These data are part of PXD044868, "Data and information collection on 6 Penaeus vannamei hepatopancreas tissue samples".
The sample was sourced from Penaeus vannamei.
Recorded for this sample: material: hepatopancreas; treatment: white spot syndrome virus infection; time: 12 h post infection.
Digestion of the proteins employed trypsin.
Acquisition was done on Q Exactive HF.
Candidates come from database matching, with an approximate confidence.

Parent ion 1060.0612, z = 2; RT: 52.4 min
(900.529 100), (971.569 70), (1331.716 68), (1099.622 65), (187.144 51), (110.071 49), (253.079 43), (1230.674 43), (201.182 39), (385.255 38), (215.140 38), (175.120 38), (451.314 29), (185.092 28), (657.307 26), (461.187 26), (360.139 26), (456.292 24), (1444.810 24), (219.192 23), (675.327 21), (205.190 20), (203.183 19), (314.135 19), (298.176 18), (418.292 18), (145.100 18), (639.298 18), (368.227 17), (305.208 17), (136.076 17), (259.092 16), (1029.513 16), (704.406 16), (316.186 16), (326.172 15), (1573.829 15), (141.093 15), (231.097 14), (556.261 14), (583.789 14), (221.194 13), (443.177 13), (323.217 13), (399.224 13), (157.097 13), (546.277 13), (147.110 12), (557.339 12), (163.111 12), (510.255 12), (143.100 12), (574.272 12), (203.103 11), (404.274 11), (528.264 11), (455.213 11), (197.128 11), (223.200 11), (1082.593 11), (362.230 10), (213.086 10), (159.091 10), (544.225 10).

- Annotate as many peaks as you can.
  175.120 y1 +R
385.255 y3 +PL
456.292 y4 +A
557.339 y5 +T
704.406 y6 +F
900.529 y8 +PV
971.569 y9 +A
1099.622 y10 +Q
1230.674 y11 +M
1331.716 y12 +T
1444.810 y13 +I
1573.829 y14 +E
215.140 b2 +TI
316.186 b3 +T
546.277 b5 +TE
675.327 b6 +E
368.227 y3-17
1082.593 y10-17
197.128 b2-18
298.176 b3-18
399.224 b4-18
528.264 b5-18
657.307 b6-18
187.144 a2
185.092 int TT-18
203.103 int TT
213.086 int TE-18
231.097 int TE
259.092 int EE
360.139 int TEE
461.187 int TTEE

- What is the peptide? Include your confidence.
  TITTEEITMQAPVFTAPLR
Estimated probability: 0.99

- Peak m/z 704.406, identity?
  The peak at m/z 704.406 is y6: the last 6 residues (FTAPLR), charge 1+.

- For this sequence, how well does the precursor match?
  The error is +2.2 ppm, given a calculated m/z of 1060.0588.